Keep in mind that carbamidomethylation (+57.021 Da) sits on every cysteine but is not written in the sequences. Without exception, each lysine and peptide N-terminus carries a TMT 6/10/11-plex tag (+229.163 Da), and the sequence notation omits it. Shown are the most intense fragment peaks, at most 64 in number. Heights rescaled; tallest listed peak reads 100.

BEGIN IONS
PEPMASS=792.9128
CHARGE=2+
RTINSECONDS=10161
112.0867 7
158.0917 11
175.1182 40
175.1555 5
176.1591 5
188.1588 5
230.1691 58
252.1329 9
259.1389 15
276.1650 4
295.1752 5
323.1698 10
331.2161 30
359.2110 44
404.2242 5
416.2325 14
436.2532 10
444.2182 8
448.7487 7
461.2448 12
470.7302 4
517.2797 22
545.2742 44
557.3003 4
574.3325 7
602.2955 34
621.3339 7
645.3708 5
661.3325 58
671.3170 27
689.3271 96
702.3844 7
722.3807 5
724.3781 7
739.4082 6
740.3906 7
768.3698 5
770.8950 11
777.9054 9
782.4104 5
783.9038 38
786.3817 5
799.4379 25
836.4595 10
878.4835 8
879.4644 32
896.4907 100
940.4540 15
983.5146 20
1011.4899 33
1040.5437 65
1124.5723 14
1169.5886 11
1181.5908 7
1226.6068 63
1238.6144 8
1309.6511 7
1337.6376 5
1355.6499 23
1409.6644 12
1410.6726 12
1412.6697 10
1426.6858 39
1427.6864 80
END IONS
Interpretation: EGEGSPPGALGGATR (confidence 99%)
Molecular formula: C63[13C]4H110N19[15N]O24 | Calculated mass: 1583.8106 Da | Explained intensity: 80% | Bonds covered: 14 of 14 | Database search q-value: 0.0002 | From protein: AAA+ ATPase domain-containing protein (CHLRE_14g627576v5, A0A2K3CYE9) | Organism: Chlamydomonas reinhardtii
Annotated peaks:
* 112.0867 = immonium R-NH3
* 158.0917 = y1-NH3
* 175.1182 = y1
* 230.1691 = cleaved tag
* 252.1329 = internal PPG
* 259.1389 = y2-NH3
* 276.1650 = y2
* 323.1698 = internal PPGA
* 331.2161 = a1
* 359.2110 = b1
* 404.2242 = y4
* 416.2325 = b2
* 436.2532 = internal PPGAL
* 444.2182 = y5-NH3
* 448.7487 = y10^2
* 461.2448 = y5
* 517.2797 = a3
* 545.2742 = b3
* 557.3003 = y6-NH3
* 574.3325 = y6
* 602.2955 = b4
* 645.3708 = y7
* 661.3325 = a5
* 671.3170 = b5-H2O
* 689.3271 = b5
* 702.3844 = y8
* 768.3698 = b6-H2O
* 782.4104 = y9-NH3
* 783.9038 = parent-H2O^2
* 786.3817 = b6
* 799.4379 = y9
* 878.4835 = y10-H2O
* 879.4644 = y10-NH3
* 896.4907 = y10
* 940.4540 = b8
* 983.5146 = y11
* 1011.4899 = b9
* 1040.5437 = y12
* 1124.5723 = b10
* 1169.5886 = y13
* 1181.5908 = b11
* 1226.6068 = y14
* 1238.6144 = b12
* 1309.6511 = b13

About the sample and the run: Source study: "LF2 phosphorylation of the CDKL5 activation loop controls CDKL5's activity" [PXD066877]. The sample is from Chlamydomonas reinhardtii. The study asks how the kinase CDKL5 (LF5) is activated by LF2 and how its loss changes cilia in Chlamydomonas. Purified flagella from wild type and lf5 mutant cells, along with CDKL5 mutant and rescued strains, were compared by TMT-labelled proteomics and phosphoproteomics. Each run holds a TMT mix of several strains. Sample details: method: TMT 6-plex, Q Exactive Plus. Proteolytic enzyme: trypsin. For these spectra the fragmentation method was HCD.